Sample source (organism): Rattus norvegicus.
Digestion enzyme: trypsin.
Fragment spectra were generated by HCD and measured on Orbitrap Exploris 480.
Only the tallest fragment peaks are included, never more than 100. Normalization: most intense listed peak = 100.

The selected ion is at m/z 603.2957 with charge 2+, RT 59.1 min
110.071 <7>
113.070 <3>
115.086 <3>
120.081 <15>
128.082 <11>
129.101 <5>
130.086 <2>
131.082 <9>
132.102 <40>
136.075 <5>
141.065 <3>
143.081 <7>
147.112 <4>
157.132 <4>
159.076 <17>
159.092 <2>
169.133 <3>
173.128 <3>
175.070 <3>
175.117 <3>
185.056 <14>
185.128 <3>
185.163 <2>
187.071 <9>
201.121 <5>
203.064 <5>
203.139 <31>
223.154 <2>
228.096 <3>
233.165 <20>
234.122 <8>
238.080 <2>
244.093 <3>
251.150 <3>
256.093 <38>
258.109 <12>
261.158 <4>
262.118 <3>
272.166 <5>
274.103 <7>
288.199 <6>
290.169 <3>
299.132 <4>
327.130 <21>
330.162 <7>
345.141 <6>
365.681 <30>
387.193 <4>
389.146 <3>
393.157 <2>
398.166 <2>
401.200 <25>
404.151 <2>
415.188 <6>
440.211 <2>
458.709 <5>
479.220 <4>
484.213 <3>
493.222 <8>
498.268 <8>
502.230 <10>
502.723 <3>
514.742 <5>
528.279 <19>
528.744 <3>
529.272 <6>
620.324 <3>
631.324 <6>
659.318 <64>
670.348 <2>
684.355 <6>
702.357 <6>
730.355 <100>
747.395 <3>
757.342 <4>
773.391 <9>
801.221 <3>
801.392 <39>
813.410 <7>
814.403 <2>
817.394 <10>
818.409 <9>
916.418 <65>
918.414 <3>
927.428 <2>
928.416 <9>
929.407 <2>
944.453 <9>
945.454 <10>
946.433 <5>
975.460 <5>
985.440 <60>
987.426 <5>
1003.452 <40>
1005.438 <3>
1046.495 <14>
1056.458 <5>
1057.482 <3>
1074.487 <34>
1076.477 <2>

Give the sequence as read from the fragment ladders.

The precursor sits at m/z 603.2957 with charge 2+, so the neutral mass is 1204.577 Da.

y ladder from the C-terminus, baseline water + proton = 19.018:
y1 132.102: +113.084 = L/I
y2 203.139: +71.037 = A
y3 290.169: +87.030 = S
Whole peptide (MH+) minus the last y ion: 915.42 = residues left unassigned

b ladder, starting at 1.007 for a proton, read from the N-terminus:
b? 528.279: +527.272 = residues left unassigned
b? 659.318: +131.039 = M
b? 730.355: +71.037 = A
b? 801.392: +71.037 = A
b? 916.418: +115.026 = D
b? 1003.452: +87.034 = S
b? 1074.487: +71.035 = A
End of the b ladder to MH+ - H2O: 113.09 = L/I

These steps get as far as [gap 527.272]MAADSAL, leaving the gaps open. Read L as L or I.

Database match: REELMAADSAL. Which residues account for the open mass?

- REEL: calculated 527.270, observed 527.272
Calculated mass 1204.576 Da; observed 1204.577 Da.

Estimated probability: 0.99
Explained peaks:
  132.102 y1
  203.139 y2
  290.169 y3
  528.279 b4
  659.318 b5
  330.162 b5(2+)
  730.355 b6
  365.681 b6(2+)
  801.392 b7
  401.200 b7(2+)
  916.418 b8
  458.709 b8(2+)
  1003.452 b9
  502.230 b9(2+)
  1074.487 b10
  185.128 y2-18
  773.391 y8-18
  398.166 b3-17
  985.440 b9-18
  493.222 b9-18(2+)
  528.744 b10-18(2+)
  631.324 a5
  702.357 a6
  975.460 a9
  1046.495 a10
  115.086 int AA-28
  131.082 int SA-28
  141.065 int SA-18
  143.081 int AA
  159.076 int SA
  175.070 int DS-28
  185.056 int DS-18
  187.071 int AD
  203.064 int DS
  256.093 int ADS-18
  258.109 int AAD
  274.103 int ADS
  345.141 int AADS
  389.146 int MAAD